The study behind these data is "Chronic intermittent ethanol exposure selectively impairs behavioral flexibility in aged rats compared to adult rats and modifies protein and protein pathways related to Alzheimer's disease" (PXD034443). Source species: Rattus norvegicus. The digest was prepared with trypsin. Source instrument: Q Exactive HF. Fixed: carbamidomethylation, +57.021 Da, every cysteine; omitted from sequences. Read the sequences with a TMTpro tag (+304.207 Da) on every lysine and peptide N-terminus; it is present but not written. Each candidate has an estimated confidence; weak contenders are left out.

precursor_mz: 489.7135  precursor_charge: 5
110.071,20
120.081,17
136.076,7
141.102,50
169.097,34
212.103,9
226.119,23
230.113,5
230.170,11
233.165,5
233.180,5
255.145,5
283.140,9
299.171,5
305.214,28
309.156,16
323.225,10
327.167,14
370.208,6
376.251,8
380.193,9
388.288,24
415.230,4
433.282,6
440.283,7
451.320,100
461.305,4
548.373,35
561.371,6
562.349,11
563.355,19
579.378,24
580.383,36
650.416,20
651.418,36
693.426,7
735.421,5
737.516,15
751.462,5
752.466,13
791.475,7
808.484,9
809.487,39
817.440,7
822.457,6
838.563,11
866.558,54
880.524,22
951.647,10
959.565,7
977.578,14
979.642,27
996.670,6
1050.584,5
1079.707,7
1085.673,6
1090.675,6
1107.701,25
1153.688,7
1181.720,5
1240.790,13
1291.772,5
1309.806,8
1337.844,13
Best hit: KEIQPPYKPK - high, 99%
PTMs: only the fixed ones | Molecular formula: C90[13C]28H194N18[15N]8O27 | Monoisotopic mass: 2443.5309 Da | Mass error: +0.1 ppm | Share of listed intensity explained: 36% | Backbone bonds with an ion: 7 of 9 | Measured neutral mass: 2443.531 Da
Peak identities: imm Y at 136.076; intact tag at 305.214; y1 at 451.320; y2 at 548.373; internal PYK at 693.426; b1 at 737.516; a2 at 838.563; b2 at 866.558; a3 at 951.647; b3 at 979.642; a4 at 1079.707; b4-NH3 at 1090.675; b4 at 1107.701; y5 at 1240.790; y6 at 1337.844